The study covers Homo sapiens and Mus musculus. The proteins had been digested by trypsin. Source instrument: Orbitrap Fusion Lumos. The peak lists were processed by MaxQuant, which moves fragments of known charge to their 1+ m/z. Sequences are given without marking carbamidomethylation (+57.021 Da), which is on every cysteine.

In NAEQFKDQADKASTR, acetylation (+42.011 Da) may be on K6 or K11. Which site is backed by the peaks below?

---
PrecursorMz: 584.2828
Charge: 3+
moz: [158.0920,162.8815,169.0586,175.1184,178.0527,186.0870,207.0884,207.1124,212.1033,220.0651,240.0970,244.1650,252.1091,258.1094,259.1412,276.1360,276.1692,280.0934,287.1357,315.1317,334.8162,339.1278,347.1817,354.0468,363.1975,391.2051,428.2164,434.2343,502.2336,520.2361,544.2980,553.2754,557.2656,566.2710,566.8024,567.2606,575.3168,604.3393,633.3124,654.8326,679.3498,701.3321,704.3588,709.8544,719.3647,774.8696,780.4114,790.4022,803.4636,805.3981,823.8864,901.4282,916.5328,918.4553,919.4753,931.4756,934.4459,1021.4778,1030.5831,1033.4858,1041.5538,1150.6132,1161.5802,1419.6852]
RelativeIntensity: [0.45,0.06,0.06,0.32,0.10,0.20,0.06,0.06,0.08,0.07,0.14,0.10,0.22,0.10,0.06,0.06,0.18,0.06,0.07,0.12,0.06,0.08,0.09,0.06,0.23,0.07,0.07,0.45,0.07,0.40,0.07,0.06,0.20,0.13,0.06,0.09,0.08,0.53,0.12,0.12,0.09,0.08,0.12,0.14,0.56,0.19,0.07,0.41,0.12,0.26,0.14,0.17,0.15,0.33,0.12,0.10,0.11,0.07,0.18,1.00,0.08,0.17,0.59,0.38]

K11, not K6, is consistent with y5 at 604.3393, y6 at 719.3647 and y9 at 1033.4858. Modification site K11, peptide NAEQFKDQADK[Acetyl]ASTR.

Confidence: 90%
Annotation:
158.0920,a2
169.0586,b2-17
175.1184,y1
186.0870,b2
240.0970,EQ-18 internal
258.1094,EQ internal
259.1412,y2-17
276.1360,QF internal
276.1692,y2
287.1357,a3
315.1317,b3
363.1975,y3
434.2343,y4
604.3393,y5
654.8326,y11^2+
709.8544,y12-18^2+
719.3647,y6
774.8696,y13-17^2+
790.4022,y7
901.4282,y8-17
918.4553,y8
1033.4858,y9
1161.5802,y10
1419.6852,y12-17